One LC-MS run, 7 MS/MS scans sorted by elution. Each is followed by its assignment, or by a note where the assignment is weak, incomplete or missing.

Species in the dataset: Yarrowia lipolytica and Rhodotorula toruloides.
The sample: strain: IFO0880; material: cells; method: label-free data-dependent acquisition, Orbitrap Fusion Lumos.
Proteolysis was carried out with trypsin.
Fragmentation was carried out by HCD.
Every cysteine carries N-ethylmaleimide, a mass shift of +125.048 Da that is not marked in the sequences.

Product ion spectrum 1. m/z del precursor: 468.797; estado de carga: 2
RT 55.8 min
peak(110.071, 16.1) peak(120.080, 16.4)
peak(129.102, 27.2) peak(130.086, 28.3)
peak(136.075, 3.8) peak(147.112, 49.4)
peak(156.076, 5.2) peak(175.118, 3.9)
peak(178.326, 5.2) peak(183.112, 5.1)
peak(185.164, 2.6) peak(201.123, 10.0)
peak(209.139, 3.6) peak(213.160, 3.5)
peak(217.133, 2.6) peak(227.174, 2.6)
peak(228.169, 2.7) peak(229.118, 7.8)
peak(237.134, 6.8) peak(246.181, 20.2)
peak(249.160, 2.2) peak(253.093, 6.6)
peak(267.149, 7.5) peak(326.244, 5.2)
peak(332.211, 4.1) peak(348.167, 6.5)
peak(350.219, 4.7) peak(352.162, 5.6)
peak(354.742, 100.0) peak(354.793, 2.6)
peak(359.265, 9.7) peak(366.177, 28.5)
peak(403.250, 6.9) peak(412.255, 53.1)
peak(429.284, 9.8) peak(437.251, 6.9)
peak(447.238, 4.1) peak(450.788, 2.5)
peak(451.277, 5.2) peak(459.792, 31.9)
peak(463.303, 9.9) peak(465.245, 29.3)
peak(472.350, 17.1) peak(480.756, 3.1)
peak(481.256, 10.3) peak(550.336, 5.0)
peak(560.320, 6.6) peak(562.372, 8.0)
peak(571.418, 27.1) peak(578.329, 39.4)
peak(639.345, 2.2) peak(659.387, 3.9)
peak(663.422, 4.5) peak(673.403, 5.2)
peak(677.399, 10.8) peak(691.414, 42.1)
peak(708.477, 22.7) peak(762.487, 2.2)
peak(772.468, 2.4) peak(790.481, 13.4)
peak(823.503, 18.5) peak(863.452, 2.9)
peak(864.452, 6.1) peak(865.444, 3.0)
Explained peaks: 147.112 (y1 +K) | 246.181 (y2 +V) | 359.265 (y3 +L) | 472.350 (y4 +I) | 571.418 (y5 +V) | 708.477 (y6 +H) | 354.742 (y6^2+) | 823.503 (y7 +D) | 412.255 (y7^2+) | 229.118 (b2 +LD) | 366.177 (b3 +H) | 465.245 (b4 +V) | 578.329 (b5 +I) | 691.414 (b6 +L) | 790.481 (b7 +V) | 129.102 (y1-H2O) | 130.086 (y1-NH3) | 228.169 (y2-H2O) | 403.250 (y7-H2O^2+) | 348.167 (b3-H2O) | 447.238 (b4-H2O) | 560.320 (b5-H2O) | 673.403 (b6-H2O) | 772.468 (b7-H2O) | 201.123 (a2) | 437.251 (a4) | 550.336 (a5) | 663.422 (a6) | 762.487 (a7) | 459.792 (parent-H2O^2+) | 185.164 (int. VI-CO) | 209.139 (int. HV-CO) | 213.160 (int. VI) | 227.174 (int. IL) | 237.134 (int. HV) | 253.093 (int. DH) | 326.244 (int. VIL) | 350.219 (int. HVI) | 352.162 (int. DHV) | 463.303 (int. HVIL) | 110.071 (H immonium)
Best hit: LDHVILVK
Chance of being right: 99%
Modifications: none | Elemental formula: C44H77N11O11 | Termini: one end was not made by the enzyme | Order not shown by the fragments: none

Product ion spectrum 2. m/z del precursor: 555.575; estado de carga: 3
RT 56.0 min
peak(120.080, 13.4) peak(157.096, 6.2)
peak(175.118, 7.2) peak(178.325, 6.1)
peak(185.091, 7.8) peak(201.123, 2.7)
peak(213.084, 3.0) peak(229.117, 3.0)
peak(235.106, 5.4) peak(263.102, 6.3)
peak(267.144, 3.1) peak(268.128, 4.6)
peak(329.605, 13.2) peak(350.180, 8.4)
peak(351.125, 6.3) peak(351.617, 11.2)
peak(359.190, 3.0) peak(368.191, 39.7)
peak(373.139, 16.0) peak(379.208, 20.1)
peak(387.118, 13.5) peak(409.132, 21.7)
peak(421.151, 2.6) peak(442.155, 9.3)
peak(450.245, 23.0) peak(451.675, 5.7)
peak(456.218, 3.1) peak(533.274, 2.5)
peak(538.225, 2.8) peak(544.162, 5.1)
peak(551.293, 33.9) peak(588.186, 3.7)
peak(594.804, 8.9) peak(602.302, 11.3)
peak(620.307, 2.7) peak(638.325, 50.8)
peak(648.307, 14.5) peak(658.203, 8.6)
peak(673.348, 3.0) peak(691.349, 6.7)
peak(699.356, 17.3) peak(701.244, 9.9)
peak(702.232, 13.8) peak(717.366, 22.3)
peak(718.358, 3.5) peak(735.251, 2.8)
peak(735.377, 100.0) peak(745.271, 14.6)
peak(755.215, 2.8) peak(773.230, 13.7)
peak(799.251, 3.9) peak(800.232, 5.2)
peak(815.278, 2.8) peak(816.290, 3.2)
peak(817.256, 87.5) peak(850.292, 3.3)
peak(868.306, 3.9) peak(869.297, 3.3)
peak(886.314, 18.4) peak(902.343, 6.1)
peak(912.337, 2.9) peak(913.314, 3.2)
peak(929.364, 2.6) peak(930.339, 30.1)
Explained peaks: 175.118 (y1 +R) | 379.208 (y3 +GF) | 450.245 (y4 +A) | 551.293 (y5 +T) | 638.325 (y6 +S) | 735.377 (y7 +P) | 368.191 (y7^2+) | 263.102 (b2 +FD) | 588.186 (b5 +ATE[Cation:Al]) | 702.232 (b6 +N) | 817.256 (b7 +D) | 930.339 (b8 +I) | 267.144 (y5-H2O^2+) | 620.307 (y6-H2O) | 717.366 (y7-H2O) | 359.190 (y7-H2O^2+) | 799.251 (b7-H2O) | 800.232 (b7-NH3) | 912.337 (b8-H2O) | 913.314 (b8-NH3) | 235.106 (a2) | 902.343 (a8) | 157.096 (int. PS-CO) | 185.091 (int. PS) | 201.123 (int. DI-CO) | 229.117 (int. DI) | 120.080 (F immonium)
Best hit: FDATENDIPSTAGFR, carrying an aluminium ion in place of three protons (+23.958 Da) at an undetermined site
Chance of being right: 90%

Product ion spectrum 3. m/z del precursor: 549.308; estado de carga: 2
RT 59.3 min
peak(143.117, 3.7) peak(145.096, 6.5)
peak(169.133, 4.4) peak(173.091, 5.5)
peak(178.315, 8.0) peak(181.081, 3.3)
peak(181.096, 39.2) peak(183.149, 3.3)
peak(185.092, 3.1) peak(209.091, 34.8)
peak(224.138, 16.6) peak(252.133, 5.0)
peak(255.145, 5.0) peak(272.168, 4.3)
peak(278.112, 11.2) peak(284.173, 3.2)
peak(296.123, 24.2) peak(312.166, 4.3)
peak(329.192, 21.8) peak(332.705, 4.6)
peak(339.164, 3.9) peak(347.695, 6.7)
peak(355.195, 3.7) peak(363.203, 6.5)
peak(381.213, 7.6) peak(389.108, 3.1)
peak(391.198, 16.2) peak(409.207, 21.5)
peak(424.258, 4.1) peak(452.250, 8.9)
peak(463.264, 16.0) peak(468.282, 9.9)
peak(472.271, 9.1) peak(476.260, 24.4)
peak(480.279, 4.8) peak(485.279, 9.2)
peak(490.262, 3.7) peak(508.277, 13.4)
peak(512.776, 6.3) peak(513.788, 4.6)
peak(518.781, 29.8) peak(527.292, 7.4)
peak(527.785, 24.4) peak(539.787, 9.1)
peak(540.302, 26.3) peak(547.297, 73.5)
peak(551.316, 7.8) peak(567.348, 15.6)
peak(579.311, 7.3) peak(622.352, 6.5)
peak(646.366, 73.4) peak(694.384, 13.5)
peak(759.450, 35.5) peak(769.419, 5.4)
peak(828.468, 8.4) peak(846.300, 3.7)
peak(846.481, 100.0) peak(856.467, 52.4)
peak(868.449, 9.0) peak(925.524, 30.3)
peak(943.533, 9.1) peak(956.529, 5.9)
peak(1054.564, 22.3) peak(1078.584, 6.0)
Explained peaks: 272.168 (y2 +PR) | 329.192 (y3 +G) | 476.260 (y4 +F) | 547.297 (y5 +A) | 646.366 (y6 +V) | 759.450 (y7 +L) | 846.481 (y8 +S) | 943.533 (y9 +P) | 472.271 (y9^2+) | 513.788 (y10^2+ +T[Dehydrated]) | 252.133 (b3 +AT[Dehydrated]P) | 339.164 (b4 +S) | 452.250 (b5 +L) | 551.316 (b6 +V) | 622.352 (b7 +A) | 769.419 (b8 +F) | 255.145 (y2-NH3) | 312.166 (y3-NH3) | 828.468 (y8-H2O) | 925.524 (y9-H2O) | 463.264 (y9-H2O^2+) | 224.138 (a3) | 540.302 (parent-H2O^2+) | 181.096 (int. T[Dehydrated]P) | 185.092 (int. PS) | 381.213 (int. T[Dehydrated]PSL) | 468.282 (int. PSLVA)
Best hit: AT[Dehydrated]PSLVAFGPR
Chance of being right: 45%
Other candidates: ATPS[Dehydrated]LVAFGPR (30%)
Localization is not certain.

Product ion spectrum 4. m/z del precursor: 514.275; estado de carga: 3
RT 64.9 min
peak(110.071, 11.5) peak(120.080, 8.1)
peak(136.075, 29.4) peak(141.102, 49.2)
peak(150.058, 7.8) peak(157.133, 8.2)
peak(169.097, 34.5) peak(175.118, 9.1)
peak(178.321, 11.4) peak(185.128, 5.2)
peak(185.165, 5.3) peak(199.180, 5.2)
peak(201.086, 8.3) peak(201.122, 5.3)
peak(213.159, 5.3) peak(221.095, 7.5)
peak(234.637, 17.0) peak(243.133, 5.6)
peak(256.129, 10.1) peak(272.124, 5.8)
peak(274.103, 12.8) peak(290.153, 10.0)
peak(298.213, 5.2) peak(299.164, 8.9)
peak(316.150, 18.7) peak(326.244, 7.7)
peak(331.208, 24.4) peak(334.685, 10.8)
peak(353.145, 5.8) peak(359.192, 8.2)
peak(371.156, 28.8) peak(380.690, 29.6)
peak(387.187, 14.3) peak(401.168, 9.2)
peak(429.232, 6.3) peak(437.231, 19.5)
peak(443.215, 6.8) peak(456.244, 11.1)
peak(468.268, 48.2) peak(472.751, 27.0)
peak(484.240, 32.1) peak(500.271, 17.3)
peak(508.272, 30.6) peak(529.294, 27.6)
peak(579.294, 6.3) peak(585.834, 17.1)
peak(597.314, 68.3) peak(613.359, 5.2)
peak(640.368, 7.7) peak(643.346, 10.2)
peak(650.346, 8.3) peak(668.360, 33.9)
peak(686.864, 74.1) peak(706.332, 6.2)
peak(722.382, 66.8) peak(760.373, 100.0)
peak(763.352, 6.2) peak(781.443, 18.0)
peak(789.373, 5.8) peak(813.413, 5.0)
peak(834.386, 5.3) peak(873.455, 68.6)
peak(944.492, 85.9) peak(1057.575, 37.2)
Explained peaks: 175.118 (y1 +R) | 331.208 (y3 +GV) | 468.268 (y4 +H) | 234.637 (y4^2+) | 760.373 (y6 +YE) | 380.690 (y6^2+) | 873.455 (y7 +L) | 437.231 (y7^2+) | 472.751 (y8^2+ +A) | 1057.575 (y9 +L) | 529.294 (y9^2+) | 585.834 (y10^2+ +I) | 643.346 (y11^2+ +D) | 429.232 (y11^3+) | 686.864 (y12^2+ +S) | 722.382 (y13^2+ +A) | 169.097 (b2 +PA) | 256.129 (b3 +S) | 371.156 (b4 +D) | 484.240 (b5 +I) | 668.360 (b7 +LA) | 781.443 (b8 +L) | 579.294 (y5-H2O) | 290.153 (y5-H2O^2+) | 353.145 (b4-H2O) | 650.346 (b7-H2O) | 141.102 (a2) | 456.244 (a5) | 640.368 (a7) | 508.272 (parent-H2O^3+) | 157.133 (int. LA-CO) | 185.128 (int. LA) | 274.103 (int. ASD) | 298.213 (int. ILA) | 316.150 (int. SDI) | 387.187 (int. ASDI) | 110.071 (H immonium) | 136.075 (Y immonium)
Best hit: PASDILALYEHGVR
Chance of being right: 99%
Modifications: none | Elemental formula: C69H109N19O21 | Order not shown by the fragments: Y9-E10, G12-V13

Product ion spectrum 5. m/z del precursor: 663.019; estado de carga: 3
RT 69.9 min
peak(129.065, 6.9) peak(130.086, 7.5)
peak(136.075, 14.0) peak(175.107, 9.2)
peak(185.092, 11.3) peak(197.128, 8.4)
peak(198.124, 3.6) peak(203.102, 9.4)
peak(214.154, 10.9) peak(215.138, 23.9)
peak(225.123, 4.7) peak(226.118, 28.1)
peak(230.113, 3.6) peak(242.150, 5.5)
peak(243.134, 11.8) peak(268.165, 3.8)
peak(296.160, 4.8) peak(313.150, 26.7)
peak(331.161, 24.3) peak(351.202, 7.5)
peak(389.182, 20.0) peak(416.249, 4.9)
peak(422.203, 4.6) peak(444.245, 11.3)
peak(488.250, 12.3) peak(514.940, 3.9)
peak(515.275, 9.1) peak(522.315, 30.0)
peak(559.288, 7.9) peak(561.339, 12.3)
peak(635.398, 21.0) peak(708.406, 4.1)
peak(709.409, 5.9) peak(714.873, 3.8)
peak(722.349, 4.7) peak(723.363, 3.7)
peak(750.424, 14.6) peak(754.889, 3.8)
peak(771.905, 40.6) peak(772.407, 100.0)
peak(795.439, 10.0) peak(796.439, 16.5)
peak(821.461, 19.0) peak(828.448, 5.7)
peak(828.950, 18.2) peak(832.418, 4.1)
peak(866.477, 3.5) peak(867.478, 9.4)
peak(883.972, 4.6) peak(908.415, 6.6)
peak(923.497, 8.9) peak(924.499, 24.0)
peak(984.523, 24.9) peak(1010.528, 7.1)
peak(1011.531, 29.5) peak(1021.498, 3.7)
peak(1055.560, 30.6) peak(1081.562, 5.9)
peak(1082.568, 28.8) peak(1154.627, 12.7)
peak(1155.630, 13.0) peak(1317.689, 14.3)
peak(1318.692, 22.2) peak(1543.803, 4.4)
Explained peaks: 522.315 (y4) | 635.398 (y5 +L) | 750.424 (y6 +D) | 821.461 (y7 +A) | 984.523 (y8 +Y) | 1055.560 (y9 +A) | 1154.627 (y10 +V) | 1317.689 (y11 +Y) | 771.905 (y13^2+ +PQ) | 828.448 (y14^2+ +I) | 203.102 (b2 +TT) | 331.161 (b3 +Q) | 444.245 (b4 +I) | 832.418 (b7 +PQY) | 185.092 (b2-H2O) | 313.150 (b3-H2O) | 175.107 (a2) | 416.249 (a4) | 389.182 (int. PQY) | 488.250 (int. PQYV) | 559.288 (int. PQYVA) | 722.349 (int. PQYVAY) | 136.075 (Y immonium) | 772.407 (y13^2+ isotope) | 828.950 (y14^2+ isotope) | 1155.630 (y10 isotope) | 1318.692 (y11 isotope)
Best hit: TTQIPQYVAYADLPHLR via the M+1 peak
Chance of being right: 99%
Modifications: none | Elemental formula: C91H140N24O26 | Order not shown by the fragments: P5-Q6, P14-R17

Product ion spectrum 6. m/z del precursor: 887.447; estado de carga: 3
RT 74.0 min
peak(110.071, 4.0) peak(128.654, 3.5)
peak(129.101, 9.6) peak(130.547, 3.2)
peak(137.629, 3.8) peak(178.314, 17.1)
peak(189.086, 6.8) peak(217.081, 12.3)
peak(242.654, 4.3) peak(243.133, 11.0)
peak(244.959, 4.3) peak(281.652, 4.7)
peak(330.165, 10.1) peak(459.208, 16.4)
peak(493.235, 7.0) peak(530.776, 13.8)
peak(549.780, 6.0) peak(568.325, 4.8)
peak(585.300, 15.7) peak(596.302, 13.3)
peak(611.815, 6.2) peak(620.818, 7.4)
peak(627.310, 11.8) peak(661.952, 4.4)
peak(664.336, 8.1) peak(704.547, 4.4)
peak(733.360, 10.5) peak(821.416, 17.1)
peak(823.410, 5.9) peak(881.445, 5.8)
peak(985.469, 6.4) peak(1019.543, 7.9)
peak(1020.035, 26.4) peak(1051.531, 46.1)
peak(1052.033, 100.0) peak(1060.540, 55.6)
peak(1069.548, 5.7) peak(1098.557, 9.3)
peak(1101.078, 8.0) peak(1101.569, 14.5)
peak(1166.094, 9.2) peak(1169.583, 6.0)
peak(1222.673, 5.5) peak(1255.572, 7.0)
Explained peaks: 596.302 (y5) | 821.416 (y7 +PQ) | 1060.540 (y10 +PAA) | 530.776 (y10^2+) | 985.469 (b9) | 493.235 (b9^2+) | 1098.557 (b10 +L) | 549.780 (b10^2+) | 1169.583 (b11 +A) | 585.300 (b11^2+) | 620.818 (b12^2+ +A) | 664.336 (b13^2+ +S) | 611.815 (b12-H2O^2+) | 881.445 (parent-H2O^3+) | 110.071 (H immonium)
Best hit: EHGFTAQTLLAASSSVPAAPQPLTEH
Chance of being right: 90%
Modifications: none | Elemental formula: C117H182N32O39 | Termini: one end was not made by the enzyme | Order not shown by the fragments: E1-L9, S14-V16, P17-A19, P20-Q21, P22-H26

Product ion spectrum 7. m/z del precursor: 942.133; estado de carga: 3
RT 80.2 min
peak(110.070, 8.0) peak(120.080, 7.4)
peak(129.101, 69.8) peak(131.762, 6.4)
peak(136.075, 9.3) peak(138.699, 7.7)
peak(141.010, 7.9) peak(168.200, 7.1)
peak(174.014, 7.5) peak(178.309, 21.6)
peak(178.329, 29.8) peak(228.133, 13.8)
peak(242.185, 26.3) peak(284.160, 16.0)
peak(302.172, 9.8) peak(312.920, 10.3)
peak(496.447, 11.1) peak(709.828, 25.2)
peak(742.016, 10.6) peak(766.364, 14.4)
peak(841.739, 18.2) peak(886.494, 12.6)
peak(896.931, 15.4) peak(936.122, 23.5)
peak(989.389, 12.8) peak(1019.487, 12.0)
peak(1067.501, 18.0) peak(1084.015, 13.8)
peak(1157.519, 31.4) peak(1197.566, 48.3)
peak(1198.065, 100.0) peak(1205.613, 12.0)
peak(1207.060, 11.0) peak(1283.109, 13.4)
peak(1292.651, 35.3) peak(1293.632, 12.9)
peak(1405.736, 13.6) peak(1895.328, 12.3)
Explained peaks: 886.494 (y8) | 1205.613 (y11 +STM) | 1292.651 (y12 +S) | 1405.736 (y13 +L) | 1197.566 (y21^2+) | 302.172 (b3 +TSL) | 1067.501 (b9) | 709.828 (b12^2+ +VHD) | 766.364 (b13^2+ +L) | 129.101 (y1-H2O) | 242.185 (y2-H2O) | 284.160 (b3-H2O) | 936.122 (parent-NH3^3+) | 110.070 (H immonium) | 120.080 (F immonium) | 136.075 (Y immonium) | 1198.065 (y21^2+ isotope)
Best hit: TSLKPDYFDVHDLSSTMGNDVQLLK via the M+1 peak
Chance of being right: 90%
Modifications: none | Elemental formula: C124H195N31O42S | Order not shown by the fragments: T1-L3, P5-D9, V10-D12, S15-M17, G18-K25